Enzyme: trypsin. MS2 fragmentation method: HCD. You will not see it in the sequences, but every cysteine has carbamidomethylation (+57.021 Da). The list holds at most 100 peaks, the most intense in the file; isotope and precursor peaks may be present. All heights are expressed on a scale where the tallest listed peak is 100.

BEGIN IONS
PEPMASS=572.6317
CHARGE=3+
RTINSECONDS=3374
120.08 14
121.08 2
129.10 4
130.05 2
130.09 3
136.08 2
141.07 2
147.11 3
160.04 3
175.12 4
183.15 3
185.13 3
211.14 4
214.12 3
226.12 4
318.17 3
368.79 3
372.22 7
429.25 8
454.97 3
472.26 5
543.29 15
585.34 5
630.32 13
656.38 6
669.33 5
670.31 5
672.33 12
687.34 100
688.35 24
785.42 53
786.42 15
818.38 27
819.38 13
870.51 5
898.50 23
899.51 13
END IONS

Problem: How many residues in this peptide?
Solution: 17 amino acid residues.

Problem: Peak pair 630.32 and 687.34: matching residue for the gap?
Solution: Peak-to-peak difference 57.02; matches glycine (G), residue mass 57.02.

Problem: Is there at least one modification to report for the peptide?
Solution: No, nothing to report.

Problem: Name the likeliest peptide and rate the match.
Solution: LPLGGFAELMGSNGPQK [0.99]

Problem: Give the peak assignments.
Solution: 120.08 immonium F, 121.08 immonium F isotope, 129.10 y1-H2O, 130.09 y1-NH3, 147.11 y1, 183.15 a2, 211.14 b2, 226.12 int PQ, 372.22 y3, 429.25 y4, 472.26 int PLGGF, 543.29 y5, 585.34 b6, 630.32 y6, 656.38 b7, 669.33 y7-H2O, 670.31 y7-NH3, 687.34 y7, 688.35 y7 isotope, 785.42 b8, 818.38 y8, 819.38 y8 isotope, 870.51 a9, 898.50 b9

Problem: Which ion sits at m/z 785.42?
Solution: m/z 785.42 represents b8, namely the first 8 residues (LPLGGFAE), charge 1+.

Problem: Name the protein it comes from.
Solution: NEDD4-like E3 ubiquitin-protein ligase WWP1 (WWP1, Q9H0M0), residues 856 to 872.

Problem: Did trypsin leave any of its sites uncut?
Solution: Zero missed sites.